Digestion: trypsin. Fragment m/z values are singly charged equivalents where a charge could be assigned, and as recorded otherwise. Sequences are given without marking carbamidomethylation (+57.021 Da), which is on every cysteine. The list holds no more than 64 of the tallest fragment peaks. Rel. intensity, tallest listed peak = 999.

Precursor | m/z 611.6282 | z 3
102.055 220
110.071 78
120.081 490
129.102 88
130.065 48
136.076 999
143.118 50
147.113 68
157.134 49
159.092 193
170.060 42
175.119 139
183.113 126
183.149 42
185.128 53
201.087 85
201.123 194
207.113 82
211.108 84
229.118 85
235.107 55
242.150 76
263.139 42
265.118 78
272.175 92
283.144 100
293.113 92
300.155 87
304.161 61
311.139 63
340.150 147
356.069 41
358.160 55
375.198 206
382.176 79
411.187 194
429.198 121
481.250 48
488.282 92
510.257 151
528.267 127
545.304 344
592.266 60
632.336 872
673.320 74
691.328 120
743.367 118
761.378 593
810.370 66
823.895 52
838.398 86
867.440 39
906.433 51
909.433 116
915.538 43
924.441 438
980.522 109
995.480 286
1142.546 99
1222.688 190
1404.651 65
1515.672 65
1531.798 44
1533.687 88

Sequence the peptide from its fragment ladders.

For precursor m/z 611.6282 and charge 3+: neutral mass 1831.863 Da.

y-ion series, C-terminus onward, starting at 19.018 (water plus a proton):
y1 175.119: +156.101 = R
y2 304.161: +129.042 = E
y3 375.198: +71.037 = A
y4 488.282: +113.084 = L/I
y5 545.304: +57.022 = G
y6 632.336: +87.032 = S
y7 761.378: +129.042 = E
y8 924.441: +163.063 = Y
y9 995.480: +71.039 = A
y10 1142.546: +147.066 = F
From the last y ion to the whole peptide (MH+): 690.32 = a stretch of undetermined residues

b ladder (N-terminus first), start = proton (1.007):
b2 229.118: +228.111 = a gap consistent with D + L/I, or E + V, or M + P
b3 358.160: +129.042 = E
b4 429.198: +71.038 = A
b5 528.267: +99.069 = V
b6 691.328: +163.061 = Y
b7 838.398: +147.070 = F
b8 909.433: +71.035 = A

These singly charged ions give only part of the sequence: [228.111 Da]EAVYFAYESGLAER. Any L could be I.

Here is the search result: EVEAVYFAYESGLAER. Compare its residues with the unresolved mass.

228.111: EV, 228.111 by calculation
Its calculated mass is 1831.863 Da, and the precursor gives 1831.863.

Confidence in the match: 0.99
Annotated peaks:
136.076  Y immonium
632.336  y_6
761.378  y_7
120.081  F immonium
924.441  y_8
545.304  y_5
995.480  y_9
102.055  a_1
375.198  y_3
201.123  a_2
411.187  b_4-H2O
510.257  b_5-H2O
340.150  b_3-H2O
175.119  y_1
528.267  b_5
429.198  b_4
691.328  b_6
743.367  y_7-H2O
909.433  b_8
283.144  internal YF-CO
1142.546  y_10
488.282  y_4
293.113  internal YE
300.155  internal VEA
838.398  b_7
229.118  b_2
201.087  internal EA
211.108  b_2-H2O
207.113  internal AY-CO
382.176  internal YFA
265.118  internal YE-CO
242.150  internal GLA
673.320  b_6-H2O
311.139  internal YF
304.161  y_2
358.160  b_3
235.107  internal AY
185.128  internal LA
906.433  y_8-H2O
157.134  internal LA-CO
263.139  internal VY